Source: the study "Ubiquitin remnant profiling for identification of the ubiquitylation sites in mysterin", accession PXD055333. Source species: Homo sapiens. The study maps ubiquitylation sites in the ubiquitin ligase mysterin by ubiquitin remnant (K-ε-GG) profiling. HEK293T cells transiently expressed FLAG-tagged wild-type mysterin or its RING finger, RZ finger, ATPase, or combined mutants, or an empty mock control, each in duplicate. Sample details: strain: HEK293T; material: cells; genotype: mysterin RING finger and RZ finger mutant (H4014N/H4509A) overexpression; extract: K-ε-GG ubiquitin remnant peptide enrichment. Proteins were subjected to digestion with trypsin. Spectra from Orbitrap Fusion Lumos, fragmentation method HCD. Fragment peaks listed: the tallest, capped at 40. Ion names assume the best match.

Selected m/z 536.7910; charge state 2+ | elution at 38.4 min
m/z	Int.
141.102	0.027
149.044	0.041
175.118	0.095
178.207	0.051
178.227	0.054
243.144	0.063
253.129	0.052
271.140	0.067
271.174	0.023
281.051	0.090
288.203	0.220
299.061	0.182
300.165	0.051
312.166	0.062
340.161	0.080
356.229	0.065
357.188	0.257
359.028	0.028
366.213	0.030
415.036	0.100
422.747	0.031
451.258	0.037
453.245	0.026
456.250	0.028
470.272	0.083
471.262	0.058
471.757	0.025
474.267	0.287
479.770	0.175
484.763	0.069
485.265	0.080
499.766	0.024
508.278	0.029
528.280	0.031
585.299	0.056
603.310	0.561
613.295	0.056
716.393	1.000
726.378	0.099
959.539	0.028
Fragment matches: y1 +R (175.118) | y2 +I (288.203) | y4 +GE (474.267) | y5 +E (603.310) | y6 +L (716.393) | y7++ +K(gg) (479.770) | b2 +NK(gg) (357.188) | b3 +L (470.272) | b4++ +E (300.165) | y2-NH3 (271.174) | y5-H2O (585.299) | b2-NH3 (340.161) | b3-NH3 (453.245) | p-NH3++ (528.280) | int(K(gg)L) (356.229)
Peptide: NK(gg)LEGEIR
Confidence: 99%
Mods: a diglycine remnant of ubiquitin on K2 | Calculated monoisotopic mass: 1071.5673 Da | Precursor mass error: +0.2 ppm | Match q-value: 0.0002 | Measured neutral mass: 1071.567 Da | Residues the ladder does not order: G5-E6